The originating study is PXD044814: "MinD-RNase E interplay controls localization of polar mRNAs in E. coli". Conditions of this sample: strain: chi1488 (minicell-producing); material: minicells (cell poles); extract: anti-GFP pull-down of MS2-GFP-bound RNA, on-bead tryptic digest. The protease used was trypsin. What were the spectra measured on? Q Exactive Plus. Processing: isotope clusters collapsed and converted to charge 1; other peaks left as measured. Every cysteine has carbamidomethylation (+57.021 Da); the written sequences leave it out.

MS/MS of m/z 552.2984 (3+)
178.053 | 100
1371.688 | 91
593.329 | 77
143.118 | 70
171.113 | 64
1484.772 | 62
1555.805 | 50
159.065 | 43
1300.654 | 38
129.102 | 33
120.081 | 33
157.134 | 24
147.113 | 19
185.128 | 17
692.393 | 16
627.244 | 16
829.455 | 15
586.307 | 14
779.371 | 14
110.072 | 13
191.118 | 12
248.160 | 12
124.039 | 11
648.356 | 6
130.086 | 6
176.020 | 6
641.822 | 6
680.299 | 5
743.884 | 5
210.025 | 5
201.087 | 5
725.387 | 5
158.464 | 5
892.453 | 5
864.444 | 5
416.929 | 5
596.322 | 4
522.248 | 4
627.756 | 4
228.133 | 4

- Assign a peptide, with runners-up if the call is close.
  {"VALAENDLHVPTFTK": "99%"}

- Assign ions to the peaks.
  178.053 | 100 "none"
1371.688 | 91 "y12"
593.329 | 77 "y5"
143.118 | 70 "a2"
171.113 | 64 "b2"
1484.772 | 62 "y13"
1555.805 | 50 "y14"
159.065 | 43 "none"
1300.654 | 38 "y11"
129.102 | 33 "y1-18"
120.081 | 33 "imm(F)"
157.134 | 24 "internal-AL-28"
147.113 | 19 "y1"
185.128 | 17 "internal-AL"
692.393 | 16 "y6"
627.244 | 16 "none"
829.455 | 15 "y7"
586.307 | 14 "y10^2"
779.371 | 14 "none"
110.072 | 13 "imm(H)"
191.118 | 12 "none"
248.160 | 12 "y2"
124.039 | 11 "none"
648.356 | 6 "none"
130.086 | 6 "y1-17"
176.020 | 6 "none"
641.822 | 6 "y11-18^2"
680.299 | 5 "none"
743.884 | 5 "none"
210.025 | 5 "none"
201.087 | 5 "internal-AE"
725.387 | 5 "none"
158.464 | 5 "none"
892.453 | 5 "none"
864.444 | 5 "none"
416.929 | 5 "none"
596.322 | 4 "none"
522.248 | 4 "none"
627.756 | 4 "none"
228.133 | 4 "none"